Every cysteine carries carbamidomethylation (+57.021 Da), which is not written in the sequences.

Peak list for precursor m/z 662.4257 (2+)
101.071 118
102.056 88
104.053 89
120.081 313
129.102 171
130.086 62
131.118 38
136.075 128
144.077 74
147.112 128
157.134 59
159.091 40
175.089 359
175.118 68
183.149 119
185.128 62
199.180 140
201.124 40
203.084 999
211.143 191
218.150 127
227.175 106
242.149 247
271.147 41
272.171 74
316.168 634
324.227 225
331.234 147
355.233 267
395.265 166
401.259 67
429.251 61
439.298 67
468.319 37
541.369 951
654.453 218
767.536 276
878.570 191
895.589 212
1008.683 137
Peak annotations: [(147.112, "y1 +K"), (218.150, "y2 +A"), (331.234, "y3 +L"), (541.369, "y5 +PL"), (654.453, "y6 +I"), (767.536, "y7 +L"), (895.589, "y8 +Q"), (1008.683, "y9 +I"), (203.084, "b2 +MA"), (316.168, "b3 +I"), (429.251, "b4 +I"), (129.102, "y1-H2O"), (130.086, "y1-NH3"), (201.124, "y2-NH3"), (878.570, "y8-NH3"), (175.089, "a2"), (401.259, "a4"), (157.134, "internal AI-CO"), (183.149, "internal IP-CO"), (185.128, "internal AI"), (199.180, "internal II-CO"), (211.143, "internal IP"), (227.175, "internal II"), (242.149, "internal IQ"), (324.227, "internal LIP"), (355.233, "internal IIQ"), (395.265, "internal PLLA"), (468.319, "internal IIQL"), (101.071, "imm Q"), (104.053, "imm M")]
Putative peptide: MAIIQLIPLLAK, confident, 99%
Elemental formula: C63H114N14O14S; Precursor mass error: +0.7 ppm; Intensity explained: 88%; Bonds covered: 9 of 11; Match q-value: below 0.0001; Species: Phaeodactylum tricornutum; Neutral mass: 1322.837 Da; Order not fixed by the main ion series: M1-A2, P8-L9

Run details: Organism(s): Phaeodactylum tricornutum. Sample conditions: material: cells. Cleaved with trypsin. The mass spectrometer used for acquisition was Q Exactive Plus.